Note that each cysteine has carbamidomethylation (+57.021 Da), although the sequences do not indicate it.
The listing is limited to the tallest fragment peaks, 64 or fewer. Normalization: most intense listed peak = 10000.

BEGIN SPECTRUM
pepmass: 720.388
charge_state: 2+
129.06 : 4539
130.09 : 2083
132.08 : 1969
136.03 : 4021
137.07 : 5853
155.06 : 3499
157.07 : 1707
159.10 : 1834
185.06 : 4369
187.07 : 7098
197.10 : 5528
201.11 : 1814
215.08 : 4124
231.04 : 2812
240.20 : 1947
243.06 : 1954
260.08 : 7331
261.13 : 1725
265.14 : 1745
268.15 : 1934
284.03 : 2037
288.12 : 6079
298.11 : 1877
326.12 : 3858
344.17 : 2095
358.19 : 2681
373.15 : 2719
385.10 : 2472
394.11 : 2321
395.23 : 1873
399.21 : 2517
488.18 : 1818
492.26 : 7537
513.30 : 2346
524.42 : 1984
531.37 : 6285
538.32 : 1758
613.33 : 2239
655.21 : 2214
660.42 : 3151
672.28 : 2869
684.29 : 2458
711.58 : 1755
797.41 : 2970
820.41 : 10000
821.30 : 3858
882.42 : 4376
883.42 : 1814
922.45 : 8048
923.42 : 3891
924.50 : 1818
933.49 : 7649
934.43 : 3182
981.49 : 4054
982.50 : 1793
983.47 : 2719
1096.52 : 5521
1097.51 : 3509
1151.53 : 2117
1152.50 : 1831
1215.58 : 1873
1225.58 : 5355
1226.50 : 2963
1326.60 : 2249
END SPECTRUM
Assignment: ITEYLCEPLR[+10.0083]K[+8.0142]
How sure: 0.99
Modifications: a heavy SILAC label on R10 and a heavy SILAC label on K11
Molecular formula: C51[13C]12H104N10[15N]6O19S
Intensity explained: 44%
Cleavages seen: 8 of 10
Observed mass: 1438.761 Da
Fragment assignments: 155.06 [y(1)], 531.37 [y(4)], 660.42 [y(5)], 820.41 [y(6)], 933.49 [y(7)], 1096.52 [y(8)], 1225.58 [y(9)], 613.33 [y(9)++], 1326.60 [y(10)], 215.08 [b(2)], 344.17 [b(3)], 137.07 [y(1)-H2O], 513.30 [y(4)-H2O], 197.10 [b(2)-H2O], 326.12 [b(3)-H2O], 187.07 [a(2)], 711.58 [prec-H2O++], 136.03 [immonium Y], 821.30 [y(6) isotope], 934.43 [y(7) isotope], 1097.51 [y(8) isotope], 1226.50 [y(9) isotope]

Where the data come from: Sample source (organism): Homo sapiens. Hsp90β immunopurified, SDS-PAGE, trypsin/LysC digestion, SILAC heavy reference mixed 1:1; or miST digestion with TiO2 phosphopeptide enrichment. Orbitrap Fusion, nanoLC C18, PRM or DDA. The measurements were made on Orbitrap Fusion. Fragments were measured at unit resolution, so match them within 0.5 m/z.